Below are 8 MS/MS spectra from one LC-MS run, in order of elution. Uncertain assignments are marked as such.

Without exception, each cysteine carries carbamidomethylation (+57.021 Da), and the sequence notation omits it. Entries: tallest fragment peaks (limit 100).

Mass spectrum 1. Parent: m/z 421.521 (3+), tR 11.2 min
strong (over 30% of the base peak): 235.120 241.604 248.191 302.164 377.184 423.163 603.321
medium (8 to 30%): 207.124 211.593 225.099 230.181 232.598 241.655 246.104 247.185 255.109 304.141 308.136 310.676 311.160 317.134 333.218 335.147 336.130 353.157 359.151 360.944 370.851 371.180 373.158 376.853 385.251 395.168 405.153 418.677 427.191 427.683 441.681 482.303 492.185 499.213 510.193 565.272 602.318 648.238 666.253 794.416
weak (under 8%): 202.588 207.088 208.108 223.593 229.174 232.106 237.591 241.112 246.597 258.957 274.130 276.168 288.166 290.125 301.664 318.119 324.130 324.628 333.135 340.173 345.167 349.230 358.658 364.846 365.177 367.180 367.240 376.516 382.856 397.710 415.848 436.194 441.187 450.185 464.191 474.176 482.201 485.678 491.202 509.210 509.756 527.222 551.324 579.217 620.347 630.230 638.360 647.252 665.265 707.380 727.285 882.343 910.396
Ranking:
  QSHSSSS[+79.9663]PHPK[+4.0251] (confidence 95%)
Peak labels: b4-H2O++ at 211.593; y2-H2O at 230.181; y4++ at 241.655; y2 at 248.191; b5-H2O++ at 255.109; y5-H3PO4++ at 276.168; b3-H2O at 335.147; b3-NH3 at 336.130; b3 at 353.157; y3-H2O at 367.240; y3 at 385.251; prec-NH3+++ at 415.848; b4-NH3 at 423.163; y4 at 482.303; b5-H2O at 509.210; b5-NH3 at 510.193; b5 at 527.222; y5-H3PO4 at 551.324; y6-H3PO4 at 638.360; y8 at 910.396

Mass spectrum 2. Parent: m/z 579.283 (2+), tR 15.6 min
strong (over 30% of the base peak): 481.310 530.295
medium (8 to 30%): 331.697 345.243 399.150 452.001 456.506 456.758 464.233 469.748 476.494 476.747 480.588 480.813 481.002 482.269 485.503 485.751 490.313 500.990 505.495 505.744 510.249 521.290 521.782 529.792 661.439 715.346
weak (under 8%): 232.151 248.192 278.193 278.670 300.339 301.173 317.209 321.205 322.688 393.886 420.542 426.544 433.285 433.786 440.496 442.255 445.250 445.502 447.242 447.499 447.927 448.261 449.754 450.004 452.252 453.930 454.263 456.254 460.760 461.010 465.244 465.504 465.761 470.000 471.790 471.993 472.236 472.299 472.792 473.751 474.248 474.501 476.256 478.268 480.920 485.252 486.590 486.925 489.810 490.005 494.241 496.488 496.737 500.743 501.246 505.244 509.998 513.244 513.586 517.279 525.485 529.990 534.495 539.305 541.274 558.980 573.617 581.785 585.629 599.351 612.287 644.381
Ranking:
  S[+79.9663]R[+6.0201]S[+79.9663]PGR[+6.0201]PPK[+4.0251] (confidence 55%)
Peak labels: b2-H3PO4 at 232.151; y2 at 248.192; y3 at 345.243; b3-H3PO4 at 399.150; prec-H3PO4++ at 530.295; y6 at 661.439; b6-H3PO4 at 715.346

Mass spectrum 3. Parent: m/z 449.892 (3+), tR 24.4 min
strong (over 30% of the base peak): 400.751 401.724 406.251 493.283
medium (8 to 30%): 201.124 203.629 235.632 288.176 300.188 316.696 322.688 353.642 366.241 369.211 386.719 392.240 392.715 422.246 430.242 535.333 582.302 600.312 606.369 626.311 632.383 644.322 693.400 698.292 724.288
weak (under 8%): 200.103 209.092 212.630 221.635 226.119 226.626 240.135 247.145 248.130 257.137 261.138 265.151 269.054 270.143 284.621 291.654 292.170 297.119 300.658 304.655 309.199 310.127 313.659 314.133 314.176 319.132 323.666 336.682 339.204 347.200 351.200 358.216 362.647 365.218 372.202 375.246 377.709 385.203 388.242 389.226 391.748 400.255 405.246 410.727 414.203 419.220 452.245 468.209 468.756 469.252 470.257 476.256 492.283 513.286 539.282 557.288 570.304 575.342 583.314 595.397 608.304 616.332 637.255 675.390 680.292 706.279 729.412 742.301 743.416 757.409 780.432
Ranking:
  R[+6.0201]HS[+79.9663]TSSLSPQR[+6.0201] (confidence 90%)
  R[+6.0201]HST[+79.9663]SSLSPQR[+6.0201] (confidence 10%)
Peak labels (best match): y3++ at 203.629; b4-H3PO4++ at 235.632; y4++ at 247.145; b4++ at 284.621; y2-NH3 at 292.170; b2 at 300.188; y2 at 309.199; b5-H2O++ at 319.132; y6++ at 347.200; b6-H2O++ at 362.647; b3-H3PO4 at 369.211; y3-H2O at 388.242; y3-NH3 at 389.226; y3 at 406.251; b4-H3PO4 at 470.257; y4-NH3 at 476.256; y4 at 493.283; b5-H3PO4 at 557.288; y5 at 606.369; b5-H2O at 637.255; b6-H3PO4 at 644.322; y6-H2O at 675.390; y6 at 693.400; b6-H2O at 724.288; b6 at 742.301; b7-H3PO4 at 757.409; y7 at 780.432

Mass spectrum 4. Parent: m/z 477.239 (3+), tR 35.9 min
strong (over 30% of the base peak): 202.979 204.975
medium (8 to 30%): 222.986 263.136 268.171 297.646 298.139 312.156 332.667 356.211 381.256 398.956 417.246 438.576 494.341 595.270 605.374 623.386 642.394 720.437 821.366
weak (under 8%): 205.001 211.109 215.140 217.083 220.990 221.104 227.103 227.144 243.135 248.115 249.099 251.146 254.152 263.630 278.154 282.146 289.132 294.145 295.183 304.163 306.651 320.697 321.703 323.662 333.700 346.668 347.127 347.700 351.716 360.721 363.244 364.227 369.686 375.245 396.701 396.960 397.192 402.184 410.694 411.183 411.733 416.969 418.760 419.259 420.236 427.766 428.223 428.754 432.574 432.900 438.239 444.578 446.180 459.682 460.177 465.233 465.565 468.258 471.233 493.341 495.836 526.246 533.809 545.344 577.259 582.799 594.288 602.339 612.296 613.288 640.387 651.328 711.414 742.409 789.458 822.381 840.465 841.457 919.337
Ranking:
  QHR[+6.0201]DS[+79.9663]PEILSR[+6.0201] (confidence 99%)
Peak labels: b2-H2O at 248.115; b2-NH3 at 249.099; y2-NH3 at 251.146; b4-H2O++ at 263.136; b4-NH3++ at 263.630; y2 at 268.171; b5-H3PO4++ at 306.651; b5-NH3++ at 347.127; y6-H2O++ at 351.716; y6++ at 360.721; y3-H2O at 363.244; y3-NH3 at 364.227; y3 at 381.256; prec-H3PO4+++ at 444.578; b7-H2O++ at 459.682; b7-NH3++ at 460.177; prec-H2O+++ at 471.233; y4 at 494.341; b4-NH3 at 526.246; y9-H3PO4++ at 533.809; y9++ at 582.799; y10-H3PO4++ at 602.339; y5-H2O at 605.374; b5-H3PO4 at 612.296; y5 at 623.386; y10++ at 651.328; y6 at 720.437; y7-H3PO4 at 789.458; b7-NH3 at 919.337

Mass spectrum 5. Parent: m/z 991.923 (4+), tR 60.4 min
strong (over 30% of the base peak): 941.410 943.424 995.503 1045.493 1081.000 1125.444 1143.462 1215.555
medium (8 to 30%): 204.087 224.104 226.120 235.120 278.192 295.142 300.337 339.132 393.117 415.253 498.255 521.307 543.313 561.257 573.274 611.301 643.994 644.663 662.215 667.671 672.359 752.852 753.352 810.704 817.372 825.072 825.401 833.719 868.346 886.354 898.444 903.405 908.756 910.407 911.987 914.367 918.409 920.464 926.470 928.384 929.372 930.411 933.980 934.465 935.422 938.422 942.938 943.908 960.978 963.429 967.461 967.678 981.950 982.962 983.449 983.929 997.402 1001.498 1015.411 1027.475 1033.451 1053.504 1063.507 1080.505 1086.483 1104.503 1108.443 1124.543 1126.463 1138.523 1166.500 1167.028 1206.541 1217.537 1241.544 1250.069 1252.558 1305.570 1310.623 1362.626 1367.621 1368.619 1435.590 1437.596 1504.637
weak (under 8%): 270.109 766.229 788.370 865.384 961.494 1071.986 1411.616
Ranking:
  WAPHS[+79.9663]PTASQPQS[+79.9663]PGDPTSLEEHGGEEPPEEQPHR[+6.0201] (confidence 95%)
Peak labels: int(QP) at 226.120; int(PH) at 235.120; int(PGD) at 270.109; int(PQS[+79.9663]) at 393.117; y3 at 415.253; y8++ at 498.255; y4 at 543.313; b5-H3PO4 at 561.257; y5 at 672.359; y13++ at 752.852; y13++ 13C at 753.352; y22+++ at 810.704; y14++ at 817.372; y7 at 898.444; b8 at 928.384; y16++ at 938.422; y25+++ at 941.410; y17++ at 981.950; y8 at 995.503; b9-H2O at 997.402; b9 at 1015.411; b10-H3PO4 at 1045.493; y19-H2O++ at 1071.986; y19++ at 1081.000; y9 at 1124.543; b10-H2O at 1125.444; y20++ at 1138.523; b10 at 1143.462; y21++ at 1167.028; y22-H2O++ at 1206.541; y22++ at 1215.555; y23-H3PO4++ at 1250.069; y11 at 1310.623; y25-H3PO4++ at 1362.626; y12 at 1367.621; y12 13C at 1368.619; y25++ at 1411.616; b13-H3PO4 at 1437.596

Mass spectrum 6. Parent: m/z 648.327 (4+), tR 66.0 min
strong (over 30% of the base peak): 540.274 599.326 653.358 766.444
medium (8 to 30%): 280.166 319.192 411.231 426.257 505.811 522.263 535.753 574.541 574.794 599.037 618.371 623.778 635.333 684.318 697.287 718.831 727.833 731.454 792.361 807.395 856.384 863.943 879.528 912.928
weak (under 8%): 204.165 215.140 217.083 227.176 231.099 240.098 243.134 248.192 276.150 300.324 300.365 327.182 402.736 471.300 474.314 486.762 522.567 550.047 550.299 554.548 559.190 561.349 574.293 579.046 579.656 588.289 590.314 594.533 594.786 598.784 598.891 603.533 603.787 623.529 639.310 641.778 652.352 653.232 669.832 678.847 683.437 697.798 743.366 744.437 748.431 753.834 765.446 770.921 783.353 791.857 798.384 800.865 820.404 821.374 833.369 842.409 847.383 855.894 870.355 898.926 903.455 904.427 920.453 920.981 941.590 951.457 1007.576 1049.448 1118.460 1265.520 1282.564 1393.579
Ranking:
  AK[+4.0251]DPPR[+6.0201]S[+79.9663]PPDSESEQLLLETER[+6.0201] (confidence 95%)
Peak labels: b2 at 204.165; int(LE-CO) at 215.140; int(SE) at 217.083; int(LL) at 227.176; int(ET) at 231.099; int(LE) at 243.134; b3 at 319.192; y5++ at 327.182; y3 at 411.231; y4-H2O at 522.263; y4 at 540.274; y5 at 653.358; b13-H3PO4++ at 678.847; b12++ at 684.318; b13-H2O++ at 718.831; b13++ at 727.833; b14-H3PO4++ at 743.366; b7-H3PO4 at 744.437; y6-H2O at 748.431; y6 at 766.444; b14-H2O++ at 783.353; b14++ at 792.361; b15-H3PO4++ at 807.395; b15-H2O++ at 847.383; b15++ at 856.384; b16-H3PO4++ at 863.943; y7 at 879.528; b16++ at 912.928

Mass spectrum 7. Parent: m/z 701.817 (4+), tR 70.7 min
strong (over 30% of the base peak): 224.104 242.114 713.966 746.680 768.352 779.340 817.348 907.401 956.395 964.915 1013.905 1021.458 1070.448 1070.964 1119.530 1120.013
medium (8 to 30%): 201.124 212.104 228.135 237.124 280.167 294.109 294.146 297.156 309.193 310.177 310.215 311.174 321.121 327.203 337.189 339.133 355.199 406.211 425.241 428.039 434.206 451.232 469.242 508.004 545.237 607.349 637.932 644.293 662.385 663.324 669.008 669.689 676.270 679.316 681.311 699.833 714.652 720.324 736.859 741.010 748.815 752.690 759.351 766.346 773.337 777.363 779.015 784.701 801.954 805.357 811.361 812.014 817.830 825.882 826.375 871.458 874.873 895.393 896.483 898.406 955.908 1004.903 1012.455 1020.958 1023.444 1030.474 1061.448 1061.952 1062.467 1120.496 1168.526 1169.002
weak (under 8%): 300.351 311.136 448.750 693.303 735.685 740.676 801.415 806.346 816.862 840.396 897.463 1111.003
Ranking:
  GPSLNPVLDYDHGSR[+6.0201]S[+79.9663]QESGYYDR[+6.0201] (confidence 60%)
  GPSLNPVLDYDHGS[+79.9663]R[+6.0201]SQESGYYDR[+6.0201] (confidence 40%)
Peak labels (best match): int(SL) at 201.124; int(NP) at 212.104; b3-H2O at 224.104; int(LN) at 228.135; b3 at 242.114; int(PVL) at 310.215; int(NPV) at 311.174; a4 at 327.203; b4-H2O at 337.189; b4 at 355.199; int(PVLD) at 425.241; b5-H2O at 451.232; b5 at 469.242; y13+++ at 545.237; y15+++ at 637.932; y16+++ at 676.270; y5 at 679.316; y12-H3PO4++ at 699.833; y17+++ at 713.966; y12++ at 748.815; y6 at 766.346; y13-H3PO4++ at 768.352; y19+++ at 779.340; y13++ at 817.348; y14-H3PO4++ at 825.882; y7 at 895.393; y15-H3PO4++ at 907.401; y15++ at 956.395; y16-H3PO4++ at 964.915; y16-H2O++ at 1004.903; y16++ at 1013.905; y17-H3PO4++ at 1021.458; y8 at 1023.444; y17-H2O++ at 1061.448; y17-H2O++ 13C at 1061.952; y17++ at 1070.448; y19-H3PO4++ at 1119.530

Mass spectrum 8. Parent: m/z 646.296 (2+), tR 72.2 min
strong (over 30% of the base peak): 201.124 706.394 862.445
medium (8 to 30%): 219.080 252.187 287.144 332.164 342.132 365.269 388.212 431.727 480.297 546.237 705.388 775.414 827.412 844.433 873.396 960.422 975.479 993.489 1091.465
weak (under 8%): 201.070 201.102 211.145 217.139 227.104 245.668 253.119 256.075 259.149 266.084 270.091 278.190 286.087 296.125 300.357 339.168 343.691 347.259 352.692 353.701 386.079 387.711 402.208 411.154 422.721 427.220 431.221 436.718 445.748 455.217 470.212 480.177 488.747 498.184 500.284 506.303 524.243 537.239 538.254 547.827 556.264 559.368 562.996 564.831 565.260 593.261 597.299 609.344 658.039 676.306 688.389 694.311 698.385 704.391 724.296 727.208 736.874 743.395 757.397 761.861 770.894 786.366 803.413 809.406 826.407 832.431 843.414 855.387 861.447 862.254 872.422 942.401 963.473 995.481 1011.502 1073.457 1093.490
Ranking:
  SLMSS[+79.9663]PEDLTK[+4.0251] (confidence 99%)
Peak labels: int(MS-H2O) at 201.070; b2 at 201.124; int(MS) at 219.080; int(PE) at 227.104; y2 at 252.187; b3 at 332.164; int(PED) at 342.132; y3-H2O at 347.259; y6++ at 353.701; y3 at 365.269; int(MSS[+79.9663]) at 386.079; y7-H3PO4++ at 388.212; y8-H3PO4++ at 431.727; int(PEDL) at 455.217; y4 at 480.297; y9++ at 546.237; int(PEDLT) at 556.264; y5 at 609.344; y6-H2O at 688.389; y6 at 706.394; y7-H3PO4 at 775.414; y7-H2O at 855.387; y8-H3PO4 at 862.445; y7 at 873.396; y8 at 960.422; y9-H3PO4 at 993.489; y9-H2O at 1073.457; y9 at 1091.465

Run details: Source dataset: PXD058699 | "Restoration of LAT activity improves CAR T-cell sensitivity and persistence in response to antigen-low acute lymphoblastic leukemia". The sample was prepared from Homo sapiens. Recorded for this sample: strain: Jurkat (CD22BBz CAR clone) co-incubated with NALM6; material: cells; time: 15 min co-incubation; extract: phosphopeptides (TiO2 and Fe-NTA enrichment); fraction: high pH fraction 11. The proteins were cleaved with trypsin. Spectra from Q Exactive HF-X, fragmentation method HCD.